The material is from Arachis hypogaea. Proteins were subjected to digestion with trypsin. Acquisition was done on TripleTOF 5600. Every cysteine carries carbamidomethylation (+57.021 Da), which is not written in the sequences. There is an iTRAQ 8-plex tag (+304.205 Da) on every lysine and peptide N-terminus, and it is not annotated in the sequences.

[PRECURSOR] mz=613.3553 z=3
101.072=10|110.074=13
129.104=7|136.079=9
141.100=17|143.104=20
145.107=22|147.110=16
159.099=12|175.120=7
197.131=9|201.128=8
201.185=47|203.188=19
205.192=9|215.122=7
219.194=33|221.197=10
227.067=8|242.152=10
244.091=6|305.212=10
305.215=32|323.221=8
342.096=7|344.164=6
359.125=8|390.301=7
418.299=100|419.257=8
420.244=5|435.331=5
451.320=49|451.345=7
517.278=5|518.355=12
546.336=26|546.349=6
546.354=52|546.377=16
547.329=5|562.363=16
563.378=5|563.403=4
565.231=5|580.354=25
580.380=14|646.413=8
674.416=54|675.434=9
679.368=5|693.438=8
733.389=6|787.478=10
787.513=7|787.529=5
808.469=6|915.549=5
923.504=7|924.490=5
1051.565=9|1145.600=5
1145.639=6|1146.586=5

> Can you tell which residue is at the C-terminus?
Lysine [K].

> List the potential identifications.
LQQIQDDLEK
Posterior probability: 99%
Also possible: -

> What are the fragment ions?
imm. Q = 101.072; internal-QI = 242.152; internal-QD = 244.091; tag ion = 305.212; a1 = 390.301; b1 = 418.299; y1 = 451.320; y6-H2O++ = 517.278; a2 = 518.355; b2 = 546.354; y2 = 580.354; a3 = 646.413; b3 = 674.416; y3-H2O = 675.434; y3 = 693.438; b4 = 787.513; y4 = 808.469; b5 = 915.549; y5 = 923.504; y6 = 1051.565; b7 = 1145.600

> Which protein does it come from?
Uncharacterized protein (Ahy_A01g000080, A0A445EJD7), residues 32 to 41.

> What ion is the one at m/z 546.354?
The signal at m/z 546.354 corresponds to b2, namely the first 2 residues (LQ), charge 1+.

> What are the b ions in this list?
b1, b2, b3, b4, b5 and b7.